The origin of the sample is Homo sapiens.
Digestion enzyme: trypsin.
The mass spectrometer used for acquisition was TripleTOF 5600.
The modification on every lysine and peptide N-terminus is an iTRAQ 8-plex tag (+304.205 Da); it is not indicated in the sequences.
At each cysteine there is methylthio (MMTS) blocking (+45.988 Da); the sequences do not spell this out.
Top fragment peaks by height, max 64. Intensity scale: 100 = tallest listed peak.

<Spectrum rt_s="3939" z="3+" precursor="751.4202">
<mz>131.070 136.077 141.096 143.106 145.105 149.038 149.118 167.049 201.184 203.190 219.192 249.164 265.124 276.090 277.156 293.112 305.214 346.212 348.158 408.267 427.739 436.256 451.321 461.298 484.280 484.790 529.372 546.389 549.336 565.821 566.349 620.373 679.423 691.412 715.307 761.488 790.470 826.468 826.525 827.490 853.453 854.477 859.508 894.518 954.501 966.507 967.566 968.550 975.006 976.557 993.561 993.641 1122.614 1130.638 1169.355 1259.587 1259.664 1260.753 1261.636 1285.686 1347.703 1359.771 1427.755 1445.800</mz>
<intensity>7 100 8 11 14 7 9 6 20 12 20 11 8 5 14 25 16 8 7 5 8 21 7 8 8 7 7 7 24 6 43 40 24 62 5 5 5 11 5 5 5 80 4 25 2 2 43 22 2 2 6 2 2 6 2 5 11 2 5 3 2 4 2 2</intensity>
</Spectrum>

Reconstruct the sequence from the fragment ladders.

Precursor at m/z 751.4202 and 3+, hence neutral mass 2251.239 Da.

Reading the y ions from the C-terminus, with water plus a proton (19.018) as the start:
y2 566.349: +547.331 = a gap, perhaps D + K(+304.21)
y3 679.423: +113.074 = L/I
y5 894.518: +215.095 = a gap, perhaps N + T, or Q + S
y7 1122.614: +228.096 = a gap, perhaps D + L/I, or E + V, or M + P, or N + N
y8 1285.686: +163.072 = Y
Mass difference, last y ion to MH+: 966.56 = an unread stretch

b series | from N-terminus | start H+ (1.007):
b1 436.256: +435.249 = M with the terminal +304.21
b2 549.336: +113.080 = L/I
b3 620.373: +71.037 = A
b4 691.412: +71.039 = A
b5 854.477: +163.065 = Y
b6 967.566: +113.089 = L/I
b7 1130.638: +163.072 = Y
b8 1259.664: +129.026 = E

Given the precursor mass, the b ion at 1259.664 and the y ion at 894.518 break bonds that are 99.07 apart: V

So far the sequence reads MLAAYLYEV[gap 215.095]L[gap 547.331], with masses in place of the unread parts. L = Leu or Ile.

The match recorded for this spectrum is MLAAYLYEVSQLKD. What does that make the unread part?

215.095: SQ, 215.091 by calculation
547.331: K(itraq8)D, 547.327 by calculation
The whole peptide comes to 2251.238 Da, against 2251.239 measured.

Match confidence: secure
Explained peaks: y2 (566.349), y3 (679.423), y5 (894.518), y7 (1122.614), y8 (1285.686), b1 (436.256), b2 (549.336), b3 (620.373), b4 (691.412), b5 (854.477), b6 (967.566), b7 (1130.638), b8 (1259.664), y4-NH3 (790.470), y6-NH3 (976.557), b10-H2O (1427.755), YL internal (277.156), YE internal (293.112), LK internal (546.389), immonium Y (136.077), intact tag (305.214)